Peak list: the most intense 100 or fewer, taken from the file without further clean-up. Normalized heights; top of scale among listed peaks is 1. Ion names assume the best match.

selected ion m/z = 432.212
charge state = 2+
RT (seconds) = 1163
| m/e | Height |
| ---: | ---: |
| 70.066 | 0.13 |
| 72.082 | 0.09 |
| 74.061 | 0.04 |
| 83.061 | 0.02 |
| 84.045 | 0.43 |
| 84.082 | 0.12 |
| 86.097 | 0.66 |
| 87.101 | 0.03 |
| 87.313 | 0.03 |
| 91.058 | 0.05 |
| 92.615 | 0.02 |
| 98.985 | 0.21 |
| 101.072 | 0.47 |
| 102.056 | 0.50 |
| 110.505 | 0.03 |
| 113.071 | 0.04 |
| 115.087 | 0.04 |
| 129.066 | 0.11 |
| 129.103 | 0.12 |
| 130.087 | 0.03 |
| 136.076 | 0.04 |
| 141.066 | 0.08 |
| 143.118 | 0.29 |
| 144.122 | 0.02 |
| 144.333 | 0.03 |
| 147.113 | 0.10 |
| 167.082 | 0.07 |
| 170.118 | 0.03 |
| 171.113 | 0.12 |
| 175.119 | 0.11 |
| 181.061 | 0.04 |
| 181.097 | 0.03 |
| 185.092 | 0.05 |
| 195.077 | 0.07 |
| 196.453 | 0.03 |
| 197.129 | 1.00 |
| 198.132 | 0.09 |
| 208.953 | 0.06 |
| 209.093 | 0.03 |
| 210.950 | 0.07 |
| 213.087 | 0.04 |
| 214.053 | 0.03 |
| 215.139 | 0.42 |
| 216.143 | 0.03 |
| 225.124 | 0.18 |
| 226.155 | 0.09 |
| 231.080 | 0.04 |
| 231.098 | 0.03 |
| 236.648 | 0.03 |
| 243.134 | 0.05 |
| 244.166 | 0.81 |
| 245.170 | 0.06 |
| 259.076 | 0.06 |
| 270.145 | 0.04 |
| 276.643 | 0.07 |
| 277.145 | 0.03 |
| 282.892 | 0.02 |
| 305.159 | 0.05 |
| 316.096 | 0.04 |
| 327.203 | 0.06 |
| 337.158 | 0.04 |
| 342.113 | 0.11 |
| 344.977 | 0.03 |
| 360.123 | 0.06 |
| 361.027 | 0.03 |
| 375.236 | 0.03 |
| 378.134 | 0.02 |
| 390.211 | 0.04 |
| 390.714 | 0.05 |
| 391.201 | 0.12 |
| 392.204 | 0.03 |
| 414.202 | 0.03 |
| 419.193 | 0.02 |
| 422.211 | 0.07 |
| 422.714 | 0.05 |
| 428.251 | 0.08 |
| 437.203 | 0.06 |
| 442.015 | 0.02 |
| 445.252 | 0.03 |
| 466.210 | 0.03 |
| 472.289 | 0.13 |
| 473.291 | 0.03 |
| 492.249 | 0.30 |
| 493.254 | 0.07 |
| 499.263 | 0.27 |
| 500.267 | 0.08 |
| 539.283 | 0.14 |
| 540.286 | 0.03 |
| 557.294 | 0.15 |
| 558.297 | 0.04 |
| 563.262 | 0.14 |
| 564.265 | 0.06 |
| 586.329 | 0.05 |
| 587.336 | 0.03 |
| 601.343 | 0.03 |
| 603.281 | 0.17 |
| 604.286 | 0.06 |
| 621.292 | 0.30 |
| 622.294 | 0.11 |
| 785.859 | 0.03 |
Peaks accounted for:
Imm-P: 70.07
Imm-T: 74.06
Imm-E-H2O: 84.05
Imm-K-NH3: 84.08
Imm-L/I: 86.10
Imm-L/I isotope: 87.10
a1: 102.06
y1-H2O: 129.10
y1-NH3: 130.09
y1: 147.11
a2: 215.14
a2 isotope: 216.14
b2-H2O: 225.12
y2-H2O: 226.16
b2: 243.13
y2: 244.17
y2 isotope: 245.17
y3-CH4SO: 327.20
int(ETM[+15.9949]-H2O): 360.12
int(ETM[+15.9949]): 378.13
y3: 391.20
y3 isotope: 392.20
y4-CH4SO: 428.25
y4: 492.25
y4 isotope: 493.25
y5-CH4SO: 557.29
y5-CH4SO isotope: 558.30
y5-H2O: 603.28
y5-H2O isotope: 604.29
y5: 621.29
y5 isotope: 622.29
Assignment: ELETM[+15.9949]PK
Confidence: 99%
Calculated mass: 862.4106 Da
Matched intensity: 49%
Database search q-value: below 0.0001
Precursor neutral mass: 862.409 Da

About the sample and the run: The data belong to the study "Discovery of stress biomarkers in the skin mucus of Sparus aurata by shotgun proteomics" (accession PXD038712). The biological material was derived from Sparus aurata. The sample: material: skin mucus; treatment: repeated net-handling. The protein sample was treated with trypsin for digestion. These spectra were measured on Q Exactive.